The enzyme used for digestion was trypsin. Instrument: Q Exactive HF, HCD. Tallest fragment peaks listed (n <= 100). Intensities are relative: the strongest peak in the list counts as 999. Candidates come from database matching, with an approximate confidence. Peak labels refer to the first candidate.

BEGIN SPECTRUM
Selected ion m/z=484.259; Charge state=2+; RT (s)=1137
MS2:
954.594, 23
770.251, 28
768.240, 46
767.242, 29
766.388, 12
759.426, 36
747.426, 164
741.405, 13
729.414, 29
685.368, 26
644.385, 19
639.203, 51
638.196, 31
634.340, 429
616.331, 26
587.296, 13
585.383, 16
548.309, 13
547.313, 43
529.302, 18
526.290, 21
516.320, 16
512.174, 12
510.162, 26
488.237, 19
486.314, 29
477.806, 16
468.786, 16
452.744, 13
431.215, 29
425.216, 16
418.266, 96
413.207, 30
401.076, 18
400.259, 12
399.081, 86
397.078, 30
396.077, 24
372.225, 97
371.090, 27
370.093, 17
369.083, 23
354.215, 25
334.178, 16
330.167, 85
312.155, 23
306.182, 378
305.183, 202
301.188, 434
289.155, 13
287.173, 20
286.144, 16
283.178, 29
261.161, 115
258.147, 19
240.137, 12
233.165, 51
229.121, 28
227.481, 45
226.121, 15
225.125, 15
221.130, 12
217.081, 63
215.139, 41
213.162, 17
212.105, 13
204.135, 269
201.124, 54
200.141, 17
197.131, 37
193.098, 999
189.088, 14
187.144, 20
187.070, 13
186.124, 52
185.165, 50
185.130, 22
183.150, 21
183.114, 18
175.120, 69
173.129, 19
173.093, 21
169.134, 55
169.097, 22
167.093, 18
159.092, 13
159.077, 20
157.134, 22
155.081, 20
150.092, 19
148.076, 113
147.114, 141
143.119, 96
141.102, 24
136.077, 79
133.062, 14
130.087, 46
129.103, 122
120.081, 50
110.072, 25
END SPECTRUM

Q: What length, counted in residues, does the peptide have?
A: Its length is 8 residues.

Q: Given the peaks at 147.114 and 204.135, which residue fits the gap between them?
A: Here the gap is 57.021, a match for glycine (G) with its residue mass of 57.021.

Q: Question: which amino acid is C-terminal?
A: K, that is, lysine.

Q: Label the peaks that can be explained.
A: y1 +K = 147.114; y2 +G = 204.135; y3 +T = 305.183; y4 +L = 418.266; y5 +E = 547.313; y6 +S = 634.340; y7 +L = 747.426; b2 +(+57.02)-YL = 334.178; y1-H2O = 129.103; y1-NH3 = 130.087; y2-H2O = 186.124; y3-H2O = 287.173; y4-H2O = 400.259; y4-NH3++ = 201.124; y5-H2O = 529.302; y6-H2O = 616.331; y7-H2O = 729.414; a1 = 193.098; a2 = 306.182; internal TG = 159.077; internal LT-CO = 187.144; internal SE-CO = 189.088; internal LT-H2O = 197.131; internal LT = 215.139; internal SE = 217.081; internal LSE-H2O = 312.155; internal LSE = 330.167; internal SELT = 431.215; immonium Y = 136.077

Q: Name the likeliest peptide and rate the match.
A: (+57.02)-YLSELTGK (highly likely, 90%)

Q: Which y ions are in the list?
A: y1, y2, y3, y4, y5, y6 and y7.